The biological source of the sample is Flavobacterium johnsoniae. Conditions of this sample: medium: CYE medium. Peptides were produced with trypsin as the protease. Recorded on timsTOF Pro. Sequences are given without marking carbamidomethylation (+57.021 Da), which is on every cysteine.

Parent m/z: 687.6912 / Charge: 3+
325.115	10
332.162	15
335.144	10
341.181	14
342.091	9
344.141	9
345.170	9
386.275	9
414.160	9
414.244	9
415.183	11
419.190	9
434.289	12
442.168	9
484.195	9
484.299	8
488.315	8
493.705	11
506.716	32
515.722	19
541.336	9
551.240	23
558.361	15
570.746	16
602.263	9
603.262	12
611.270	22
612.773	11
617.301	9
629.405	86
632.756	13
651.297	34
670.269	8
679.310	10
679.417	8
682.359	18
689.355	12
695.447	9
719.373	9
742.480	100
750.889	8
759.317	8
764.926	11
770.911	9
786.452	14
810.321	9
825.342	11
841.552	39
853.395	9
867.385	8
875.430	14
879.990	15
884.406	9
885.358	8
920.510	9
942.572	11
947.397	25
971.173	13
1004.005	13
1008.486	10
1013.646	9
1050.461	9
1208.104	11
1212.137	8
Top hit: TN[Deamidated]DLAGDGTTTATVLAQAIVK
ID confidence: 80%
Precursor neutral mass: 2060.052 Da
Interpreted peaks:
  558.361 y5
  629.405 y6
  742.480 y7
  841.552 y8
  1013.646 y10
  947.397 b10
  541.336 y5-NH3
  764.926 y16-NH3 2+
  670.269 b7-H2O
  415.183 int. N[Deamidated]DLA